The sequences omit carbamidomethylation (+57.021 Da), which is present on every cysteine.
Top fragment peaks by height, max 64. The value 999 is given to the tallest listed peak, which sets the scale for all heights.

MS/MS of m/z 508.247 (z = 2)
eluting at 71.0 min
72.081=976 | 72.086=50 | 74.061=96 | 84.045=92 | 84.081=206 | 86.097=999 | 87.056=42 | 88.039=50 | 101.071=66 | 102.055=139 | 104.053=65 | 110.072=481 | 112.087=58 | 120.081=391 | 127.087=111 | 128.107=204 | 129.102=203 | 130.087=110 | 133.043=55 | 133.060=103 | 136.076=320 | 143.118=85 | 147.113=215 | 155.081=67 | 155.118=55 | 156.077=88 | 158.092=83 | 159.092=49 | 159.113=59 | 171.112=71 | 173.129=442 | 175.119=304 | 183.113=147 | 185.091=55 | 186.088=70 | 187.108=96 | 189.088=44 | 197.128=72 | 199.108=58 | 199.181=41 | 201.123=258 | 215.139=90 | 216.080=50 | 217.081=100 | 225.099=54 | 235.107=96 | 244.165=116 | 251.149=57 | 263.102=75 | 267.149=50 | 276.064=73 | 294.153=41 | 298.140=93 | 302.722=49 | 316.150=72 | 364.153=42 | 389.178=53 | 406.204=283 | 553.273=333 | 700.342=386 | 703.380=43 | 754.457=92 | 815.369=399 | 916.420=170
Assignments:
175.119	y1 +R
406.204	y4 +GSS
553.273	y5 +F
700.342	y6 +F
815.369	y7 +D
916.420	y8 +T
201.123	b2 +VT
316.150	b3 +D
158.092	y1-NH3
389.178	y4-NH3
183.113	b2-H2O
298.140	b3-H2O
173.129	a2
189.088	internal TD-CO
217.081	internal TD
235.107	internal DF-CO
263.102	internal DF
364.153	internal TDF
72.081	immonium V
74.061	immonium T
88.039	immonium D
112.087	immonium R-NH3
120.081	immonium F
Interpretation: VTDFFGSSR, probability 0.99
Formula: C45H66N12O15
Theoretical neutral mass: 1014.4771 Da
Explained intensity: 50%
Bond coverage: 6 of 8
Protein: Putative GPI-anchor transamidase (pigk-1, P49048)
Organism: Caenorhabditis elegans
Precursor neutral mass: 1014.479 Da
Residues whose order the peaks leave open: G6-S8

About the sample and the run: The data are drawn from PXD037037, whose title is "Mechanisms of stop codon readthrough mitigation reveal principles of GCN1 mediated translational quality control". The study covers Caenorhabditis elegans and Homo sapiens. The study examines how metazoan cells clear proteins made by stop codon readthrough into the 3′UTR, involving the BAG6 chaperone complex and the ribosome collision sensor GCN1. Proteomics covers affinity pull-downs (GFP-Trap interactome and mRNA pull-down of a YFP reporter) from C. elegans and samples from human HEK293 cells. Protease for the digest: trypsin. Acquisition details: instrument Q Exactive HF, fragmentation HCD.